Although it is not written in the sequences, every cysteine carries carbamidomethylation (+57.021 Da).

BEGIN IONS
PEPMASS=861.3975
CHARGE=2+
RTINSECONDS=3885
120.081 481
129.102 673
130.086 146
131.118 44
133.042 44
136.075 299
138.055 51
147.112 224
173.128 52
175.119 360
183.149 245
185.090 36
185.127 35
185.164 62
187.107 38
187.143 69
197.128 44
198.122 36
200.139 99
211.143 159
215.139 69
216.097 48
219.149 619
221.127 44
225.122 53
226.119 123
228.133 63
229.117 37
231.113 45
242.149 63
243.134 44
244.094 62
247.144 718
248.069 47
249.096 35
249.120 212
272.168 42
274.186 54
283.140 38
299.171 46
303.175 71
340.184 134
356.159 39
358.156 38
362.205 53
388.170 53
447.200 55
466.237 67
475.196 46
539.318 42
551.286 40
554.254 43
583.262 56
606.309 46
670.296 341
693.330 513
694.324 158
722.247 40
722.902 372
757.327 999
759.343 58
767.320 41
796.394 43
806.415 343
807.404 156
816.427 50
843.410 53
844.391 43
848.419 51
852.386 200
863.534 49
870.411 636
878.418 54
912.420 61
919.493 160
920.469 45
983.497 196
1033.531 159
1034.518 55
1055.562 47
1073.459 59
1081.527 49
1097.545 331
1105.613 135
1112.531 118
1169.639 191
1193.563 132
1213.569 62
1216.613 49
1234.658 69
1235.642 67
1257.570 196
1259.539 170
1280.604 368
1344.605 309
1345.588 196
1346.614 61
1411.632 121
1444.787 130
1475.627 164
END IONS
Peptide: VFMSCNLISGM(+15.99)YQR 0.99
Modified residues: oxidation on M11
Theoretical neutral mass: 1720.7735 Da
Backbone bonds with an ion: 11 of 13
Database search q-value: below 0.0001
Source protein: Elongation factor 1-gamma (103316711, A0A7M7H607)
Protein's organism: Nasonia vitripennis
Precursor neutral mass: 1720.780 Da
Assigned peaks:
* 175.119 = y1
* 303.175 = y2
* 466.237 = y3
* 670.296 = y5
* 757.327 = y6
* 870.411 = y7
* 983.497 = y8
* 1097.545 = y9
* 1257.570 = y10
* 1344.605 = y11
* 1475.627 = y12
* 247.144 = b2
* 693.330 = y6-CH4SO
* 806.415 = y7-CH4SO
* 919.493 = y8-CH4SO
* 1193.563 = y10-CH4SO
* 1280.604 = y11-CH4SO
* 447.200 = b4-H2O
* 219.149 = a2
* 200.139 = internal-NL-CO
* 228.133 = internal-NL
* 248.069 = internal-SC
* 475.196 = internal-SCNL
* 120.081 = imm F
* 133.042 = imm C(cam)
* 136.075 = imm Y

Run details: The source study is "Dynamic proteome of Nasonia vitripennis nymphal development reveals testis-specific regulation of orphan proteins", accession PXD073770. The sample was obtained from Nasonia vitripennis. Digestion of the proteins employed trypsin. For these measurements the instrument was Q Exactive HF.